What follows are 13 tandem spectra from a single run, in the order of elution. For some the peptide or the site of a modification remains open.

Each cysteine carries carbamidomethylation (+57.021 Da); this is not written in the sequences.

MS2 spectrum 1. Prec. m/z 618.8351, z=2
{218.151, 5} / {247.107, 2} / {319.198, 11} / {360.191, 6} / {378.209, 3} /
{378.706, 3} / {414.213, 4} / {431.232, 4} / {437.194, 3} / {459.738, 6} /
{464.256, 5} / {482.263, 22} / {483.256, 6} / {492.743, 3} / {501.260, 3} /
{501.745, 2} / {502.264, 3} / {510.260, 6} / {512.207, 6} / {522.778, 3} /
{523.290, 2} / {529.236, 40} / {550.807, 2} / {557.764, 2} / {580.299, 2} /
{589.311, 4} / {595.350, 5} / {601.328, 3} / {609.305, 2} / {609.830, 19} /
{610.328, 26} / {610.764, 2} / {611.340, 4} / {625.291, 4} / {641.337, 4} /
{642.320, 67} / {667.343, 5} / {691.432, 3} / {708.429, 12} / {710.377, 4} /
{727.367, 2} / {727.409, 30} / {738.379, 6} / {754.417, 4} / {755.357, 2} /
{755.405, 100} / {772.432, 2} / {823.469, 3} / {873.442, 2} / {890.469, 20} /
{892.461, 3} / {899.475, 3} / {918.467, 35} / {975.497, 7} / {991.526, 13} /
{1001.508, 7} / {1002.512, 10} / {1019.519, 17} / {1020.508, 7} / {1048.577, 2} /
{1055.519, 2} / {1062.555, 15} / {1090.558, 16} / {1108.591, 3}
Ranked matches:
  REGADLIYTAK: 99%
Explained peaks: 218.151 = y2; 319.198 = y3; 378.209 = b7^2+; 414.213 = b4; 459.738 = b8^2+; 464.256 = y4-H2O; 482.263 = y4; 501.260 = b9-H2O^2+; 501.745 = b9-NH3^2+; 510.260 = b9^2+; 512.207 = b5-NH3; 529.236 = b5; 595.350 = y5; 609.830 = precursor-H2O^2+; 610.328 = precursor-NH3^2+; 625.291 = b6-NH3; 642.320 = b6; 708.429 = y6; 727.409 = a7; 738.379 = b7-NH3; 755.405 = b7; 823.469 = y7; 890.469 = a8; 918.467 = b8; 991.526 = a9; 1001.508 = b9-H2O; 1019.519 = b9; 1062.555 = y10-H2O; 1090.558 = b10

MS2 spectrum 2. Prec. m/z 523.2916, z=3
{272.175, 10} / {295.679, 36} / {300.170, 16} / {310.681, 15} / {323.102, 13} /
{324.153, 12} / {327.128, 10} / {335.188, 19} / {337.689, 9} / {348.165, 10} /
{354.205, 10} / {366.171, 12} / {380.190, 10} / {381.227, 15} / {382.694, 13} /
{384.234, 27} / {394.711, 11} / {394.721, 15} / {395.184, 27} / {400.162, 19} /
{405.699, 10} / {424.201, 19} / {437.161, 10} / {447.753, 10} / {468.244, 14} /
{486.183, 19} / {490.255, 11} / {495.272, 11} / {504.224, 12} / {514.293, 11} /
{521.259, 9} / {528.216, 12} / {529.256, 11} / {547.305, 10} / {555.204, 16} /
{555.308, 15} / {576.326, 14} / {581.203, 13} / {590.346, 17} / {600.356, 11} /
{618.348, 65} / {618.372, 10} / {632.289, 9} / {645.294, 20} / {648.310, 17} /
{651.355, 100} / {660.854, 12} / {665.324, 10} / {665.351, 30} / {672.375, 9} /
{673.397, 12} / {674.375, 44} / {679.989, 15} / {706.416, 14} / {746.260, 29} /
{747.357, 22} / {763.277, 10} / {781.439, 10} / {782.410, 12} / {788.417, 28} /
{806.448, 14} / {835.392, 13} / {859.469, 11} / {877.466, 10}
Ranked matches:
  LRNPHYLPEISTK: 90%
Explained peaks: 335.188 = y3; 337.689 = y6^2+; 382.694 = b6-NH3^2+; 384.234 = b3; 447.753 = b7^2+; 618.348 = b5; 660.854 = b11^2+; 674.375 = y6; 877.466 = b7-NH3

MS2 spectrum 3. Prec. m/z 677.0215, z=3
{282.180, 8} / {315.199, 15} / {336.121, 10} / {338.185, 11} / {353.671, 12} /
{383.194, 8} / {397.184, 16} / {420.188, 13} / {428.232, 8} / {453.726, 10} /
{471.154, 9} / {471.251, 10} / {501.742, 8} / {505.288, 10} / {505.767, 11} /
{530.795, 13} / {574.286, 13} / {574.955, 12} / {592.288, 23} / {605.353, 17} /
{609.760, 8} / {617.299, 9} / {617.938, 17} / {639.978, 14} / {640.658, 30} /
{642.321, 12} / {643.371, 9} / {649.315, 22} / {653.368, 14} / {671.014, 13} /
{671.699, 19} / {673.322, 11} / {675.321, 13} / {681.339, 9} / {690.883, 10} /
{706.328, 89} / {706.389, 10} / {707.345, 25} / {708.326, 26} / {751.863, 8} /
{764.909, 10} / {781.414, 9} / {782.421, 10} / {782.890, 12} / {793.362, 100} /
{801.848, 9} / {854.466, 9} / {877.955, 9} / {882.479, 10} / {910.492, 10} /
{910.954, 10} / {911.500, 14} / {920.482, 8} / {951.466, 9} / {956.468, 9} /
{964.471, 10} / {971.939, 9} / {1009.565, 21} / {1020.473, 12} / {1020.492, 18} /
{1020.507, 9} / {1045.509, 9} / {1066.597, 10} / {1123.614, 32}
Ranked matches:
  ATGLGKPLDGVGGLSGGGCVTR: 90%
Explained peaks: 353.671 = y7^2+; 383.194 = internal PLDG; 397.184 = y8^2+; 453.726 = y9^2+; 501.742 = y11-H2O^2+; 505.288 = b11^2+; 574.286 = y5-H2O; 592.288 = y5; 649.315 = y6; 653.368 = b15-H2O^2+; 671.014 = precursor-H2O^3+; 690.883 = b16^2+; 706.328 = y7; 793.362 = y8; 910.492 = b10; 920.482 = y20-NH3^2+; 1009.565 = b11; 1020.492 = y11; 1066.597 = b12; 1123.614 = b13

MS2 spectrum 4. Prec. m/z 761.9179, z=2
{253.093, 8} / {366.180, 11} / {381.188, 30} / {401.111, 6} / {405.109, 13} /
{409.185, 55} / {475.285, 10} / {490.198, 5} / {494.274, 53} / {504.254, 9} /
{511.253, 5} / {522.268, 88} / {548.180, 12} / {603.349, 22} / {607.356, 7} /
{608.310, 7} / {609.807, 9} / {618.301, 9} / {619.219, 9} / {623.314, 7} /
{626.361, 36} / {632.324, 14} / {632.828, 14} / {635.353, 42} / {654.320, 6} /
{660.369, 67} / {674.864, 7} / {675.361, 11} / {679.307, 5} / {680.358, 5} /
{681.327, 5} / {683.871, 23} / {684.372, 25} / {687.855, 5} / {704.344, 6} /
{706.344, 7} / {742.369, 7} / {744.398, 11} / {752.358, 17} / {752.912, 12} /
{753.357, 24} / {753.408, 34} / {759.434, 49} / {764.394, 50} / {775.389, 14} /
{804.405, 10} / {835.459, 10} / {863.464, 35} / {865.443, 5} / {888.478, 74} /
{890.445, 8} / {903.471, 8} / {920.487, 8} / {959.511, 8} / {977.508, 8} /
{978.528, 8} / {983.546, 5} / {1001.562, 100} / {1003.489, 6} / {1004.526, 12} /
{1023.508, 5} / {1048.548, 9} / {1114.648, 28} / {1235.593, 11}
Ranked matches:
  GVDHILEVGGANTLK: 99%
Explained peaks: 253.093 = internal DH; 366.180 = internal DHI; 381.188 = a4; 409.185 = b4; 475.285 = y4; 494.274 = a5; 504.254 = b5-H2O; 522.268 = b5; 603.349 = y6; 607.356 = a6; 623.314 = b13-H2O^2+; 626.361 = y12^2+; 632.324 = b13^2+; 632.828 = b13^2+ isotope; 635.353 = b6; 660.369 = y7; 674.864 = y13-H2O^2+; 675.361 = y13-NH3^2+; 680.358 = b14-NH3^2+; 683.871 = y13^2+; 684.372 = y13^2+ isotope; 752.912 = precursor-H2O^2+; 753.408 = precursor-NH3^2+; 759.434 = y8; 764.394 = b7; 863.464 = b8; 888.478 = y9; 920.487 = b9; 977.508 = b10; 983.546 = y10-H2O; 1001.562 = y10; 1048.548 = b11; 1114.648 = y11

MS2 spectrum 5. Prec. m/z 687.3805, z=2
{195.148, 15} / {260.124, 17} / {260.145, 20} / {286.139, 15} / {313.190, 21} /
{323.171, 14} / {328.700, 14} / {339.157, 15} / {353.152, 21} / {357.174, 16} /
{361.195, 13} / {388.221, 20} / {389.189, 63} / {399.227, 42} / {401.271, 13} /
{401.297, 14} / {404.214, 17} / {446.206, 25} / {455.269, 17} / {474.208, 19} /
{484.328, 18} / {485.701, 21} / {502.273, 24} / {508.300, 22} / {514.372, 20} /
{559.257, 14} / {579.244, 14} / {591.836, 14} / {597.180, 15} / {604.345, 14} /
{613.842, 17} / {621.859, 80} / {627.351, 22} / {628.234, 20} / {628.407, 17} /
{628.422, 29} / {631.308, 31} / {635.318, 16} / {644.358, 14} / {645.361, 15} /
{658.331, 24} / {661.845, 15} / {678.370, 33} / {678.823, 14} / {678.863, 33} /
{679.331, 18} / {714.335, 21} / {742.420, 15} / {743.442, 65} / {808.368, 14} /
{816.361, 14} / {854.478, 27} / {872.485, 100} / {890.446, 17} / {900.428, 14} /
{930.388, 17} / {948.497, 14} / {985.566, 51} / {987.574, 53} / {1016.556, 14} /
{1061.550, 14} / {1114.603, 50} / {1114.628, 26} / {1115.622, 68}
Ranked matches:
  MKELEDNLLLR: 99%
Explained peaks: 260.145 = b2; 361.195 = a3; 389.189 = b3; 502.273 = b4; 514.372 = y4; 621.859 = y10^2+; 628.407 = y5; 631.308 = b5; 678.370 = precursor-H2O^2+; 678.863 = precursor-NH3^2+; 743.442 = y6; 854.478 = y7-H2O; 872.485 = y7; 985.566 = y8; 1114.603 = y9

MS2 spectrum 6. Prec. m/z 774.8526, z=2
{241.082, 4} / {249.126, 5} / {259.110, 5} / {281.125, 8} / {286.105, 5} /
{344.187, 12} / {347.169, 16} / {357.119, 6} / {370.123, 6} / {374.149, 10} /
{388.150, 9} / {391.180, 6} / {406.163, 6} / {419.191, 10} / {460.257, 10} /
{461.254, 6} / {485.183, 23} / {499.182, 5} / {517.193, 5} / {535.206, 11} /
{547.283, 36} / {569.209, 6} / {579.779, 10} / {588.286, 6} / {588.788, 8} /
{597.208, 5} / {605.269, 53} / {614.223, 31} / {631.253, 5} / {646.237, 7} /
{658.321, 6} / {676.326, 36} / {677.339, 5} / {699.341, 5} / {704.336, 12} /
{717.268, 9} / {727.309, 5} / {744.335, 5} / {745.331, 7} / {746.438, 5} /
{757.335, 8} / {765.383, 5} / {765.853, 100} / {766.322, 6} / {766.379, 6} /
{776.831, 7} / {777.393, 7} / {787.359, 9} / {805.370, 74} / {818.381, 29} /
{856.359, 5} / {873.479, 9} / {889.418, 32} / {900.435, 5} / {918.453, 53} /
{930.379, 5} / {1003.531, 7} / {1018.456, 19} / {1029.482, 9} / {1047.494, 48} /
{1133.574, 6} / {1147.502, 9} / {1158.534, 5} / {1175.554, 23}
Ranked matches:
  QGGMQELEESLGDR: 99%
Explained peaks: 347.169 = y3; 357.119 = b4-NH3; 374.149 = b4; 460.257 = y4; 485.183 = b5-NH3; 547.283 = y5; 588.286 = y10^2+; 588.788 = y10^2+ isotope; 614.223 = b6-NH3; 631.253 = b6; 658.321 = y6-H2O; 676.326 = y6; 727.309 = b7-NH3; 744.335 = b7; 765.853 = precursor-H2O^2+; 787.359 = y7-H2O; 805.370 = y7; 856.359 = b8-NH3; 900.435 = y8-H2O; 918.453 = y8; 1029.482 = y9-H2O; 1047.494 = y9; 1158.534 = y10-NH3; 1175.554 = y10

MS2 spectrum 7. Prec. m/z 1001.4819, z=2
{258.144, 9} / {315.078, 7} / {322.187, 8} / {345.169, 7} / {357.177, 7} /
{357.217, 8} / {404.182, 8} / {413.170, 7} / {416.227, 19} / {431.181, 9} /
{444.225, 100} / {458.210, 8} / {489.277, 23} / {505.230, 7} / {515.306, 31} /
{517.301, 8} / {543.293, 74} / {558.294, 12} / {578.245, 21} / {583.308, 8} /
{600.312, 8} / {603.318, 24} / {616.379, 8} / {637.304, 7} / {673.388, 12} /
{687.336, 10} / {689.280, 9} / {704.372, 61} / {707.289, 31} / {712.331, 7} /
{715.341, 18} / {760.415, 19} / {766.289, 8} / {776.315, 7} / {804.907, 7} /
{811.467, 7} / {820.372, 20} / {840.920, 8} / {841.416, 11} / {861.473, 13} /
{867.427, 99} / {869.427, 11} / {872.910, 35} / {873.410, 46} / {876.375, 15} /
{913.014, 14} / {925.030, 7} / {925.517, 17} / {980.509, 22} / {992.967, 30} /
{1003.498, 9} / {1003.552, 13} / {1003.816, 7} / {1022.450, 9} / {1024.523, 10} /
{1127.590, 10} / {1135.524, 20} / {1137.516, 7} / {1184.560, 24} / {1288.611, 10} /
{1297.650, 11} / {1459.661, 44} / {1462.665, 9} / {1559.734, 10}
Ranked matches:
  TGVWVGDCFIYTNSLNR: 99%
Explained peaks: 258.144 = b3; 416.227 = a4; 444.225 = b4; 489.277 = y4; 543.293 = b5; 600.312 = b6; 603.318 = y5; 687.336 = y6-NH3; 704.372 = y6; 715.341 = b7; 867.427 = y7; 872.910 = y14^2+; 873.410 = y14^2+ isotope; 980.509 = y8; 992.967 = precursor-NH3^2+; 1022.450 = b9; 1127.590 = y9; 1135.524 = b10; 1459.661 = y12

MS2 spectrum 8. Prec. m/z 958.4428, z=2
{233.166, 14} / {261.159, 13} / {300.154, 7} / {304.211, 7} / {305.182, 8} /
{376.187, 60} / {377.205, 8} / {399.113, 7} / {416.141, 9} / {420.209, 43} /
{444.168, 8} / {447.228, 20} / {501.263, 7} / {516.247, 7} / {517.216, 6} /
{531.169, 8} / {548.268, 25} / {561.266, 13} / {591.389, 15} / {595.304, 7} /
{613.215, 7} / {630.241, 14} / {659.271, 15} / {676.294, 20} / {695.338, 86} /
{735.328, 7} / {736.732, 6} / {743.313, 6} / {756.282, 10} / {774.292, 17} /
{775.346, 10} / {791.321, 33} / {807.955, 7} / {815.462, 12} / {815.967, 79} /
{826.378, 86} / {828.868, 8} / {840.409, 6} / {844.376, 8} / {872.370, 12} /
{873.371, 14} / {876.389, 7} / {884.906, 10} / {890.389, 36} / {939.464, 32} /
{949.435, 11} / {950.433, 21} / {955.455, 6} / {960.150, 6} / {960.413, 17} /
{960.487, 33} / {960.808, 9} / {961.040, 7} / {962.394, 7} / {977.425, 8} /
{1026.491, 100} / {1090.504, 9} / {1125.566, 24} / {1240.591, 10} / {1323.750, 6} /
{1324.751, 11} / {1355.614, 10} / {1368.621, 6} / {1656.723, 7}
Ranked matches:
  FLDANDDVSLMFQDASK: 99%
Explained peaks: 233.166 = a2; 261.159 = b2; 300.154 = internal LDA; 305.182 = y3; 376.187 = b3; 416.141 = internal DAND; 420.209 = y4; 447.228 = b4; 548.268 = y5; 561.266 = b5; 659.271 = b6-NH3; 676.294 = b6; 695.338 = y6; 735.328 = y13^2+; 774.292 = b7-NH3; 791.321 = b7; 826.378 = y7; 872.370 = b8-H2O; 873.371 = b8-NH3; 876.389 = y16-NH3^2+; 884.906 = y16^2+; 890.389 = b8; 939.464 = y8; 949.435 = precursor-H2O^2+; 977.425 = b9; 1026.491 = y9; 1090.504 = b10; 1125.566 = y10; 1240.591 = y11; 1355.614 = y12; 1368.621 = b12

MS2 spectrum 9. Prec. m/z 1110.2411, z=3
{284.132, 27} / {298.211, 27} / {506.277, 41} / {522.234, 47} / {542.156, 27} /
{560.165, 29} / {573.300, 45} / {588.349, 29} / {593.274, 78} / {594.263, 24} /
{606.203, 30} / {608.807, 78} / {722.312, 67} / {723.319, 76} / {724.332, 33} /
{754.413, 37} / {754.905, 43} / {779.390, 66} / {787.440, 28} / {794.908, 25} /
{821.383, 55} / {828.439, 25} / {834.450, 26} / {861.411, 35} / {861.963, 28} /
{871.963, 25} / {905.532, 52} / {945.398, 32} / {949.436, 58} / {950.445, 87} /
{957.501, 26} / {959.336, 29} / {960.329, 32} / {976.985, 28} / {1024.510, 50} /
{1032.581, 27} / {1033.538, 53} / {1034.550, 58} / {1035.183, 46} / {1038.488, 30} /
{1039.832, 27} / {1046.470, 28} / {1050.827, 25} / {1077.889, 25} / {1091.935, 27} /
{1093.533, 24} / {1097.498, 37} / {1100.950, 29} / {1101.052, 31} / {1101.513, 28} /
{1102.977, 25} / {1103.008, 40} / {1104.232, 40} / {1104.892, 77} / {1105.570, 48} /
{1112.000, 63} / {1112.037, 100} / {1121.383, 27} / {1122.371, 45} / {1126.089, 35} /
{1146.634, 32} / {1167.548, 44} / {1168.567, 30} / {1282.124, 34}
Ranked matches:
  LIALNELHQQAFQFSTALSHYEAEQQALK: 60%
  anything else: 40%
Explained peaks: 298.211 = b3; 608.807 = y10^2+; 787.440 = y7; 794.908 = y14^2+; 861.963 = b15-H2O^2+; 1032.581 = b9; 1104.232 = precursor-H2O^3+

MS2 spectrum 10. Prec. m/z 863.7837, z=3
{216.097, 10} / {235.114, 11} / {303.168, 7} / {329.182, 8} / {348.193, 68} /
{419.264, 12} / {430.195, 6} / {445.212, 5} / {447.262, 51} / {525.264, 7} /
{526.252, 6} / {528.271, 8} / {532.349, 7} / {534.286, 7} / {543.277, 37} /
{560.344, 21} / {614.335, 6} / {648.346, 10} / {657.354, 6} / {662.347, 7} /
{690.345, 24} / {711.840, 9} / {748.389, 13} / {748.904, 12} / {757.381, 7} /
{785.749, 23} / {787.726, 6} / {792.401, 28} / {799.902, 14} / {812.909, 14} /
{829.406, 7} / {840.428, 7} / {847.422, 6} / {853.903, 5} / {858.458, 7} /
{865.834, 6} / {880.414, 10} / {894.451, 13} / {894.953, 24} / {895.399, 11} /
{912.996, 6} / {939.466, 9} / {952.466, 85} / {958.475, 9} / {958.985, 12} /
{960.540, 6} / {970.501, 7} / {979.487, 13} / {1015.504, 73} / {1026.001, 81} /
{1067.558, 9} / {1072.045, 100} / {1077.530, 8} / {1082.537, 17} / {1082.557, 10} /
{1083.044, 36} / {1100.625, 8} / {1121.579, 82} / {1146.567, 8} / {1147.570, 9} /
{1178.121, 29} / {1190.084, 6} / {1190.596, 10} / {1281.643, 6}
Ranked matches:
  AYLVINQYESILDKFPYQQTR: 99%
Explained peaks: 348.193 = b3; 419.264 = a4; 447.262 = b4; 532.349 = a5; 534.286 = y8^2+; 560.344 = b5; 648.346 = y10^2+; 657.354 = b6-NH3; 748.389 = y12^2+; 785.749 = y19^3+; 792.401 = y6; 812.909 = y13^2+; 894.451 = y14^2+; 894.953 = y14^2+ isotope; 939.466 = y7; 958.475 = y15^2+; 958.985 = y15^2+ isotope; 1015.504 = y16^2+; 1067.558 = y8; 1072.045 = y17^2+; 1077.530 = b9-NH3; 1121.579 = y18^2+; 1178.121 = y19^2+

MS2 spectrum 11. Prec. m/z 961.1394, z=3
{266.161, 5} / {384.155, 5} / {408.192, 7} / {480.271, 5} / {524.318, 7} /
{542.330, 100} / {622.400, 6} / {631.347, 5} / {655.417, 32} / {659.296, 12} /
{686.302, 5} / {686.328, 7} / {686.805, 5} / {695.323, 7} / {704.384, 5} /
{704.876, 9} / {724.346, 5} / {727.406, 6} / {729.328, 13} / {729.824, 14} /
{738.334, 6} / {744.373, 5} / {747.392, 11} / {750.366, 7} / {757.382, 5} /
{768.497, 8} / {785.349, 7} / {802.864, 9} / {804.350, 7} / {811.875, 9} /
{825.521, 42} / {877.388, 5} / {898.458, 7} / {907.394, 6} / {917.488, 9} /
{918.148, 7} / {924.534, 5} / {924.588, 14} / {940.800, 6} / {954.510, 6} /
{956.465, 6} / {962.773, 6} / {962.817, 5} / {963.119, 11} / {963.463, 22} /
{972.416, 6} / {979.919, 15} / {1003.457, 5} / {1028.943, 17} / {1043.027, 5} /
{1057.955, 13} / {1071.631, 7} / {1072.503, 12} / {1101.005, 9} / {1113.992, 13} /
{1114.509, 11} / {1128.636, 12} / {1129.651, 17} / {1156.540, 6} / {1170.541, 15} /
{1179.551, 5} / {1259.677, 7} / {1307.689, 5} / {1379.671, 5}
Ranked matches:
  GLYHGVDNFANEASFMGM[+15.9949]VGLLPGLAGK: 90%
Explained peaks: 542.330 = y6; 655.417 = y7; 659.296 = b12^2+; 686.302 = b13-NH3^2+; 686.805 = b13-NH3^2+ isotope; 724.346 = b7-H2O; 729.328 = b14-H2O^2+; 729.824 = b14-NH3^2+; 738.334 = b14^2+; 747.392 = y15^2+; 768.497 = y8; 802.864 = b15-H2O^2+; 811.875 = b15^2+; 825.521 = y9; 877.388 = b16^2+; 924.588 = y10; 1003.457 = b9; 1028.943 = b19^2+; 1071.631 = y11; 1113.992 = b21^2+; 1128.636 = y12; 1170.541 = b22^2+; 1259.677 = y13

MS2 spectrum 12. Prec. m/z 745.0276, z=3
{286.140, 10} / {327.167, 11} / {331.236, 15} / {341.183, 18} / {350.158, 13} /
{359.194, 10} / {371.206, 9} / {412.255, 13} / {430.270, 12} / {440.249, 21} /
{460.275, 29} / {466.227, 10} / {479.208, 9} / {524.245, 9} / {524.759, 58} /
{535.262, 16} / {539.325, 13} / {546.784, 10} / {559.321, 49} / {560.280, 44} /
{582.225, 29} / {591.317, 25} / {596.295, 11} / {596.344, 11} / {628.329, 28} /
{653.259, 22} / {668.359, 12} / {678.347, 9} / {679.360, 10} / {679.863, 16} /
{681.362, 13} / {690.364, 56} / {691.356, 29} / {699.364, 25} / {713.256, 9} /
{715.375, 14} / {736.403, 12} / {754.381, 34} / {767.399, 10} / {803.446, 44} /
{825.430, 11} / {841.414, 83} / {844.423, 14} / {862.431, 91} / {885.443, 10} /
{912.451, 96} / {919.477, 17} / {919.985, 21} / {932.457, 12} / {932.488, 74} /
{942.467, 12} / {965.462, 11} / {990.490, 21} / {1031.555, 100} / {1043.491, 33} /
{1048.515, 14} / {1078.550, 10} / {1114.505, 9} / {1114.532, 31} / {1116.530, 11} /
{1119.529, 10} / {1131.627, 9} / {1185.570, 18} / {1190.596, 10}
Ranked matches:
  ALDKEAAYWAAMASYMEAIK: 99%
Explained peaks: 331.236 = y3; 341.183 = b7-H2O^2+; 460.275 = y4; 524.759 = b9^2+; 560.280 = b10^2+; 591.317 = y5; 628.329 = b6; 681.362 = b7-H2O; 699.364 = b7; 754.381 = y6; 841.414 = y7; 844.423 = b8-H2O; 862.431 = b8; 912.451 = y8; 1043.491 = y9; 1048.515 = b9; 1114.532 = y10; 1119.529 = b10; 1185.570 = y11; 1190.596 = b11

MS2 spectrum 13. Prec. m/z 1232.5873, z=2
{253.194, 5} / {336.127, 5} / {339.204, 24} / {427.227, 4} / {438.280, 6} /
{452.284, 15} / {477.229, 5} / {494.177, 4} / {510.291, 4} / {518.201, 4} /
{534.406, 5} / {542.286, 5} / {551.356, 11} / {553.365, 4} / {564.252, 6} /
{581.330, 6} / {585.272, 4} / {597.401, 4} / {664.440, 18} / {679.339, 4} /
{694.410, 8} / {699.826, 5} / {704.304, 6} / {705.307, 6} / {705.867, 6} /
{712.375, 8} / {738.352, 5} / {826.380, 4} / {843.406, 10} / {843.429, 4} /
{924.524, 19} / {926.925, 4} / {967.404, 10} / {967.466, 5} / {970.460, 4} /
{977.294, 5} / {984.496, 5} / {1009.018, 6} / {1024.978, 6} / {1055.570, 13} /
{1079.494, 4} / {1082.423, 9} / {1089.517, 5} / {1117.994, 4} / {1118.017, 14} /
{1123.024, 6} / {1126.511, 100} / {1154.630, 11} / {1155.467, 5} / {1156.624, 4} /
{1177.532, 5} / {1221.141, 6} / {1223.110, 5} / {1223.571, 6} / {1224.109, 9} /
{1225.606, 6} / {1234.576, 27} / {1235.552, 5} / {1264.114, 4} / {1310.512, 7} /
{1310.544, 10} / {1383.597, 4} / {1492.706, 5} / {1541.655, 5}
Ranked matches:
  LVPQLLEMMVDLDDESDWSTK: 90%
Explained peaks: 339.204 = internal PQL; 551.356 = b5; 581.330 = internal PQLLE; 664.440 = b6; 705.307 = y12^2+; 712.375 = internal PQLLEM; 924.524 = b8; 967.404 = y8; 1055.570 = b9; 1082.423 = y9; 1117.994 = y19-NH3^2+; 1126.511 = y19^2+; 1154.630 = b10; 1223.571 = precursor-H2O^2+; 1310.544 = y11

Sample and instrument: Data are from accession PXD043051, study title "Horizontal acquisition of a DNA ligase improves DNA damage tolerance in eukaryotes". The specimen is from Adineta vaga. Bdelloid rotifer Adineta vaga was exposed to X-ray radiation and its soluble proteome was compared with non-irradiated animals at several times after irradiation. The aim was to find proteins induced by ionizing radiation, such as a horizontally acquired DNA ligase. Conditions of this sample: material: whole animal soluble protein extract. The peptides come from proteins digested with trypsin. The spectra were recorded on timsTOF Pro.